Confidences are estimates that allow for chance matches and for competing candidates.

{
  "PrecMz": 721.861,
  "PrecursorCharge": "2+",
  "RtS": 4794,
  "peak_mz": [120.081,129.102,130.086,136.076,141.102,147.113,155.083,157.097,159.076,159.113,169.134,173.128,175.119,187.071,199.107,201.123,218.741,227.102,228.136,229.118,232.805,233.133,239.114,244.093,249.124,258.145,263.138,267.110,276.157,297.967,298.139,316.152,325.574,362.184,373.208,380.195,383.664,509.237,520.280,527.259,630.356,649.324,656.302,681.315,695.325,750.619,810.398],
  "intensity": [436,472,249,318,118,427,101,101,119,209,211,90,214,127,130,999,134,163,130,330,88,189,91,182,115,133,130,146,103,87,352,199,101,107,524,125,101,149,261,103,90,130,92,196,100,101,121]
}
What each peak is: 201.123 a2, 373.208 y3, 129.102 y1-H2O, 120.081 immonium F, 147.113 y1, 298.139 b3-H2O, 229.118 b2, 520.280 y4, 130.086 y1-NH3, 316.152 b3, 681.315 b6, 227.102 internal PE, 509.237 internal EHIE, 267.110 internal EH, 258.145 y2-H2O, 199.107 internal PE-CO, 649.324 y5, 380.195 internal EHI, 362.184 internal EHI-H2O, 276.157 y2, 239.114 internal EH-CO
Best candidate: DLSVEHIEFPEK (99%)
PTMs: none
Theoretical neutral mass: 1441.7089 Da
Backbone bonds with an ion: 8 of 11
From protein: ADP-L-glycero-D-manno-heptose-6-epimerase (hldD, B4F132)
Species: Proteus mirabilis
Order not shown by the fragments: D1-L2, V4-H6

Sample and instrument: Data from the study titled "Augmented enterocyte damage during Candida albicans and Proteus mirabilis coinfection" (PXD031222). The study's record names Candida albicans and Proteus mirabilis HI4320. Digestion enzyme: trypsin. These spectra were measured on Q Exactive HF.